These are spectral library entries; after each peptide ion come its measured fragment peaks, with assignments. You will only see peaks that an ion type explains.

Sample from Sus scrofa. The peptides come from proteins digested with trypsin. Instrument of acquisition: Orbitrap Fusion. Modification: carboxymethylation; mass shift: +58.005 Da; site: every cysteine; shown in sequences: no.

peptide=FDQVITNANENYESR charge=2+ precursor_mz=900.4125
175.118 : 4 (y1)
200.139 : 3 (internal QV-CO)
228.134 : 4 (internal QV)
235.105 : 2 (a2)
244.093 : 5 (internal DQ)
262.151 : 9 (y2)
263.103 : 5 (b2)
343.162 : 7 (internal DQV)
363.166 : 3 (a3)
373.148 : 3 (b3-H2O)
391.162 : 49 (b3)
456.247 : 4 (internal DQVI)
462.236 : 16 (a4)
472.221 : 3 (b4-H2O)
490.230 : 31 (b4)
554.262 : 6 (y4)
575.319 : 6 (a5)
603.314 : 6 (b5)
651.277 : 3 (y5-NH3)
668.302 : 10 (y5)
760.361 : 3 (y13-H2O(2+))
760.860 : 4 (y13-NH3(2+))
797.342 : 10 (y6)
911.387 : 25 (y7)
982.423 : 28 (y8)
1079.448 : 5 (y9-NH3)
1096.467 : 39 (y9)
1179.515 : 4 (y10-H2O)
1180.492 : 9 (y10-NH3)
1197.514 : 100 (y10)
1292.586 : 4 (y11-H2O)
1293.568 : 9 (y11-NH3)
1310.596 : 73 (y11)
1409.670 : 16 (y12)
P(correct): 0.99

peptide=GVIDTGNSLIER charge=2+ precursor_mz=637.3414
129.104 : 42 (a2)
157.099 : 15 (b2)
159.078 : 3 (internal TG)
173.130 : 2 (internal SL-CO)
175.121 : 20 (y1)
183.115 : 4 (internal SL-H2O)
201.126 : 12 (internal SL)
217.084 : 6 (internal DT)
229.121 : 14 (internal ID)
256.096 : 4 (internal DTG-H2O)
270.184 : 5 (b3)
274.107 : 4 (internal DTG)
304.165 : 10 (y2)
330.169 : 3 (internal IDT)
385.213 : 3 (b4)
387.195 : 2 (internal IDTG)
417.251 : 11 (y3)
436.241 : 2 (y8-H2O(2+))
486.263 : 2 (b5)
493.756 : 6 (y9-H2O(2+))
530.335 : 8 (y4)
550.300 : 7 (y10-H2O(2+))
617.370 : 17 (y5)
714.386 : 3 (y6-NH3)
731.412 : 18 (y6)
788.435 : 55 (y7)
871.473 : 5 (y8-H2O)
872.457 : 5 (y8-NH3)
889.484 : 75 (y8)
986.500 : 18 (y9-H2O)
1004.511 : 100 (y9)
1099.582 : 5 (b11)
1117.595 : 24 (y10)
P(correct): 0.99

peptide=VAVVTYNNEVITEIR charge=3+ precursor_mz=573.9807
143.118 : 11 (a2)
171.113 : 15 (b2)
171.149 : 4 (internal VV-CO)
175.119 : 5 (y1)
199.144 : 2 (internal VV)
201.123 : 2 (internal VT)
226.082 : 2 (internal NE-H2O)
229.093 : 2 (internal NN)
237.123 : 4 (internal TY-CO)
244.093 : 3 (internal NE)
259.651 : 1 (y4(2+))
265.119 : 2 (internal TY)
270.182 : 16 (b3)
278.114 : 2 (internal YN)
282.182 : 1 (internal VVT-H2O)
288.203 : 18 (y2)
300.193 : 2 (internal VVT)
316.193 : 3 (y5(2+))
341.255 : 4 (a4)
358.136 : 4 (internal NNE)
369.250 : 6 (b4)
371.230 : 3 (internal AVVT)
379.162 : 2 (internal TYN)
417.246 : 9 (y3)
452.288 : 4 (b5-H2O)
470.298 : 3 (b5)
493.204 : 3 (internal TYNN)
518.294 : 51 (y4)
521.199 : 2 (internal YNNE)
613.367 : 2 (y5-H2O)
614.356 : 1 (y5-NH3)
615.351 : 4 (b6-H2O)
631.378 : 100 (y5)
730.447 : 52 (y6)
747.405 : 4 (b7)
841.477 : 1 (y7-H2O)
843.435 : 2 (b8-H2O)
844.423 : 3 (b8-NH3)
859.487 : 9 (y7)
861.448 : 6 (b8)
972.479 : 2 (b9-H2O)
990.488 : 12 (b9)
1070.548 : 3 (y9-NH3)
1087.573 : 6 (y9)
1089.563 : 2 (b10)
1233.614 : 2 (y10-NH3)
1250.628 : 2 (y10)
1334.664 : 2 (y11-NH3)
1351.677 : 3 (y11)
P(correct): 0.99

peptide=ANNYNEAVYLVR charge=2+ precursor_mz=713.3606
129.113 : 5 (imm R)
136.077 : 40 (imm Y)
158.094 : 5 (a2)
168.078 : 5 (b2-H2O)
169.062 : 6 (b2-NH3)
175.120 : 46 (y1)
186.089 : 22 (b2)
274.190 : 10 (y2)
283.108 : 7 (b3-NH3)
300.133 : 16 (b3)
387.275 : 10 (y3)
392.160 : 8 (internal NNY)
550.342 : 39 (y4)
649.414 : 28 (y5)
720.448 : 62 (y6)
849.492 : 36 (y7)
963.537 : 100 (y8)
1126.600 : 37 (y9)
1240.645 : 18 (y10)
P(correct): 0.99

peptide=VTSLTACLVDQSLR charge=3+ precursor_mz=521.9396
145.099 : 1 (internal TA-CO)
158.094 : 2 (y1-NH3)
173.094 : 2 (internal TA)
173.130 : 16 (a2)
175.121 : 13 (y1)
183.115 : 3 (b2-H2O)
185.167 : 4 (internal LV-CO)
187.110 : 2 (internal VD-CO)
201.126 : 11 (b2)
213.162 : 2 (internal LV)
215.105 : 2 (internal VD)
215.142 : 2 (internal LT)
233.062 : 2 (internal AC)
243.146 : 1 (y4-H2O(2+))
244.096 : 5 (internal DQ)
247.114 : 6 (internal CL-CO)
270.148 : 5 (b3-H2O)
271.180 : 2 (y2-NH3)
275.109 : 3 (internal CL)
284.164 : 7 (internal TSL-H2O)
288.207 : 6 (y2)
302.175 : 3 (internal TSL)
313.118 : 2 (internal DQS-H2O)
331.129 : 2 (internal DQS)
334.112 : 2 (internal TAC)
346.147 : 1 (internal ACL)
358.213 : 3 (y3-NH3)
375.240 : 16 (y3)
383.234 : 3 (b4-H2O)
403.227 : 1 (internal TSLT)
447.195 : 2 (internal LTAC)
456.252 : 3 (internal LVDQ)
484.282 : 2 (b5-H2O)
485.289 : 5 (y4-H2O)
486.275 : 11 (y4-NH3)
502.293 : 2 (b5)
503.301 : 46 (y4)
555.322 : 6 (b6-H2O)
573.332 : 3 (b6)
600.314 : 3 (y5-H2O)
601.305 : 7 (y5-NH3)
618.329 : 100 (y5)
700.375 : 3 (y6-NH3)
706.351 : 1 (a7)
716.337 : 7 (b7-H2O)
717.397 : 43 (y6)
734.348 : 4 (b7)
829.425 : 3 (b8-H2O)
830.478 : 12 (y7)
847.432 : 2 (b8)
991.498 : 10 (y8)
1062.535 : 6 (y9)
1163.585 : 5 (y10)
P(correct): 0.99

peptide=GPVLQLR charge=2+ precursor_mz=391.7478
86.096 : 14 (imm L/I)
127.087 : 74 (a2)
155.081 : 58 (b2)
169.133 : 14 (internal PV-CO)
175.119 : 23 (y1)
197.128 : 4 (internal PV)
226.155 : 10 (a3)
242.151 : 5 (internal LQ)
254.150 : 15 (b3)
271.176 : 7 (y2-NH3)
288.203 : 14 (y2)
363.238 : 11 (y6(2+))
398.250 : 4 (y3-H2O)
399.237 : 6 (y3-NH3)
416.262 : 34 (y3)
512.318 : 4 (y4-NH3)
529.346 : 100 (y4)
628.414 : 64 (y5)
P(correct): 0.99